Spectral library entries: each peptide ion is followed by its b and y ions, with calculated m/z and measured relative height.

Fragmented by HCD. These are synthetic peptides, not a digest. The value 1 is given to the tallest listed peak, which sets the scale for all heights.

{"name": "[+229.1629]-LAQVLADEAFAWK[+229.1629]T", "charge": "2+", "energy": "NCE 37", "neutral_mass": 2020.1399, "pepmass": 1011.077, "peak_list": {"343.254": [0.65, "b1"], "414.291": [0.48, "b2"], "477.323": [0.37, "y2"], "542.350": [1.00, "b3"], "641.418": [0.72, "b4"], "663.403": [0.39, "y3"], "734.440": [0.28, "y4"], "754.502": [0.38, "b5"], "825.540": [0.14, "b6"], "881.508": [0.23, "y5"], "940.567": [0.30, "b7"], "952.545": [0.15, "y6"], "1069.609": [0.22, "b8"], "1081.588": [0.10, "y7"], "1140.646": [0.15, "b9"], "1196.615": [0.11, "y8"], "1267.652": [0.09, "y9"], "1287.715": [0.11, "b10"], "1380.736": [0.13, "y10"]}}

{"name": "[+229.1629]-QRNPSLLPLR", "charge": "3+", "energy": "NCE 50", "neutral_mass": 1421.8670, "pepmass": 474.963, "peak_list": {"175.119": [1.00, "y1"], "193.132": [0.02, "y3^2+"], "257.669": [0.19, "b2^2+"], "288.203": [0.07, "y2"], "314.690": [0.15, "b3^2+"], "358.229": [0.32, "b1"], "363.216": [0.06, "b4^2+"], "385.256": [0.34, "y3"], "406.732": [0.38, "b5^2+"], "455.279": [0.01, "y8^2+"], "463.274": [0.09, "b6^2+"], "498.340": [0.11, "y4"], "514.330": [0.08, "b2"], "519.817": [0.01, "b7^2+"], "568.343": [0.02, "b8^2+"], "611.424": [0.04, "y5"], "628.373": [0.04, "b3"], "698.456": [0.09, "y6"], "725.426": [0.01, "b4"], "812.458": [0.08, "b5"], "909.552": [0.03, "y8"], "925.542": [0.03, "b6"]}}

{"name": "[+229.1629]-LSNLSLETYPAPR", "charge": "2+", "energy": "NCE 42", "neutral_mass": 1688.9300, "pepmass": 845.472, "peak_list": {"175.119": [0.49, "y1"], "272.172": [0.45, "y2"], "343.254": [1.00, "b1"], "430.286": [0.53, "b2"], "440.262": [0.71, "y4"], "544.329": [0.86, "b3"], "603.325": [0.37, "y5"], "657.413": [0.49, "b4"], "704.373": [0.45, "y6"], "744.445": [0.78, "b5"], "857.529": [0.24, "b6"], "946.499": [0.14, "y8"], "986.572": [0.41, "b7"], "1033.531": [0.18, "y9"], "1087.620": [0.20, "b8"], "1347.690": [0.24, "y12"]}}

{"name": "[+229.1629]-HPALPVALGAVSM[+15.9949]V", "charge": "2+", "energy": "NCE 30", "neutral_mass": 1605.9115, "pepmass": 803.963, "peak_list": {"265.122": [0.20, "y2"], "352.154": [0.35, "y3"], "367.229": [0.23, "b1"], "451.222": [0.09, "y4"], "458.284": [0.49, "b7^2+"], "514.826": [0.25, "b8^2+"], "522.259": [0.03, "y5"], "535.319": [0.09, "b3"], "543.337": [1.00, "b9^2+"], "578.856": [0.49, "b10^2+"], "628.390": [0.09, "b11^2+"], "648.403": [0.43, "b4"], "671.906": [0.09, "b12^2+"], "692.365": [0.03, "y7"], "844.524": [0.12, "b6"], "915.561": [0.17, "b7"], "959.523": [0.05, "y10"], "1028.645": [0.15, "b8"], "1085.667": [0.07, "b9"], "1156.704": [0.25, "b10"], "1255.772": [0.20, "b11"], "1342.804": [0.04, "b12"]}}

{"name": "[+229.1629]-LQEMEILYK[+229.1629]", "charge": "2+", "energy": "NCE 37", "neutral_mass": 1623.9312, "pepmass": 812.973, "peak_list": {"343.254": [0.59, "b1"], "376.276": [0.64, "y1"], "471.313": [0.37, "b2"], "539.339": [0.61, "y2"], "600.355": [0.52, "b3"], "652.423": [0.50, "y3"], "731.396": [0.30, "b4"], "765.507": [0.29, "y4"], "860.439": [1.00, "b5"], "894.550": [0.15, "y5"], "973.523": [0.57, "b6"], "1025.590": [0.17, "y6"], "1086.607": [0.40, "b7"], "1154.633": [0.11, "y7"], "1249.670": [0.12, "b8"], "1282.691": [0.13, "y8"]}}

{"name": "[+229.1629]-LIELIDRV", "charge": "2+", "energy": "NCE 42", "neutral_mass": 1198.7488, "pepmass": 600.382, "peak_list": {"118.086": [0.02, "y1"], "274.187": [0.89, "y2"], "343.254": [0.68, "b1"], "389.214": [0.05, "y3"], "429.258": [0.03, "y7^2+"], "456.338": [0.35, "b2"], "502.298": [0.04, "y4"], "541.842": [0.07, "b7^2+"], "585.381": [1.00, "b3"], "615.382": [0.16, "y5"], "698.465": [0.55, "b4"], "744.425": [0.07, "y6"], "811.549": [0.09, "b5"], "857.509": [0.14, "y7"], "926.576": [0.23, "b6"]}}

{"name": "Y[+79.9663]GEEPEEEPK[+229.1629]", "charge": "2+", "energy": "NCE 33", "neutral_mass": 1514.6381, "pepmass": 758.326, "peak_list": {"301.058": [0.32, "b2"], "376.276": [0.10, "y1"], "430.101": [0.19, "b3"], "473.328": [1.00, "y2"], "479.258": [0.61, "y6^2+"], "543.779": [0.02, "y7^2+"], "559.144": [0.09, "b4"], "602.371": [0.20, "y3"], "656.196": [0.02, "b5"], "731.414": [0.20, "y4"], "785.239": [0.02, "b6"], "860.456": [0.09, "y5"], "914.282": [0.03, "b7"], "957.509": [0.74, "y6"], "1043.324": [0.03, "b8"], "1086.552": [0.02, "y7"]}}

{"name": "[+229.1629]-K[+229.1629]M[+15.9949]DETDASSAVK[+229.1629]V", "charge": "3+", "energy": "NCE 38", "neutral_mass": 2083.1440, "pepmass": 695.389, "peak_list": {"294.218": [0.17, "b1^2+"], "366.744": [0.21, "y5^2+"], "367.735": [0.05, "b2^2+"], "425.249": [0.38, "b3^2+"], "475.344": [1.00, "y2"], "489.770": [0.10, "b4^2+"], "540.294": [0.06, "b5^2+"], "574.413": [0.48, "y3"], "587.428": [0.11, "b1"], "597.807": [0.49, "b6^2+"], "633.326": [0.08, "b7^2+"], "645.450": [0.33, "y4"], "676.842": [0.08, "b8^2+"], "732.482": [0.38, "y5"], "755.877": [0.08, "b10^2+"], "805.411": [0.03, "b11^2+"], "819.514": [0.27, "y6"], "890.551": [0.36, "y7"], "1005.578": [0.11, "y8"], "1106.625": [0.06, "y9"], "1235.668": [0.10, "y10"], "1350.695": [0.02, "y11"]}}

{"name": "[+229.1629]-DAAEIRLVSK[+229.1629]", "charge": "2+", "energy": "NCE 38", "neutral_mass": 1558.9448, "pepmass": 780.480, "peak_list": {"345.197": [0.21, "b1"], "376.276": [0.13, "y1"], "416.234": [0.11, "b2"], "416.284": [0.01, "y5^2+"], "443.253": [0.02, "b6^2+"], "463.308": [0.19, "y2"], "472.826": [0.28, "y6^2+"], "487.271": [0.10, "b3"], "537.348": [0.02, "y7^2+"], "549.329": [0.02, "b8^2+"], "562.376": [0.09, "y3"], "572.866": [0.03, "y8^2+"], "592.845": [0.01, "b9^2+"], "608.385": [1.00, "y9^2+"], "616.314": [0.26, "b4"], "675.460": [0.15, "y4"], "729.398": [0.07, "b5"], "831.561": [0.02, "y5"], "885.499": [0.05, "b6"], "944.645": [0.10, "y6"], "1097.652": [0.01, "b8"], "1144.725": [0.03, "y8"], "1184.684": [0.02, "b9"], "1215.762": [0.10, "y9"]}}